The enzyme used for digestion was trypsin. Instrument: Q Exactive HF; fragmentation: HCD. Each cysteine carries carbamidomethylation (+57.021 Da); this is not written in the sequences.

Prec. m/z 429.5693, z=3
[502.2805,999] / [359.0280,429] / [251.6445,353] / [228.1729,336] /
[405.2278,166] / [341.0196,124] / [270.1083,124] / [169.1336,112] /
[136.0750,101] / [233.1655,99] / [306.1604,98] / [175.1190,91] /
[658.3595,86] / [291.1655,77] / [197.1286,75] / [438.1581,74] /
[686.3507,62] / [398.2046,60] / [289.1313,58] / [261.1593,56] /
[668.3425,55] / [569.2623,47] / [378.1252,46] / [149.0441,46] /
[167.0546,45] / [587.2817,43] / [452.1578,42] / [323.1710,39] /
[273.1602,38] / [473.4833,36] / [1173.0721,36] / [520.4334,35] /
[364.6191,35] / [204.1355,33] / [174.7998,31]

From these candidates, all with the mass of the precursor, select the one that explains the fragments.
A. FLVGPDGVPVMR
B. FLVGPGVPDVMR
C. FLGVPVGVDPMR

Option A: FLVGPDGVPVMR.

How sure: 0.99
Fragment ions: int(VP-CO) at 169.1336; y1 at 175.1190; int(VP) at 197.1286; a2 at 233.1655; y4^2+ at 251.6445; b2 at 261.1593; int(GPD) at 270.1083; y2-NH3 at 289.1313; y2 at 306.1604; y3 at 405.2278; y4 at 502.2805; a7 at 658.3595; b7-H2O at 668.3425; b7 at 686.3507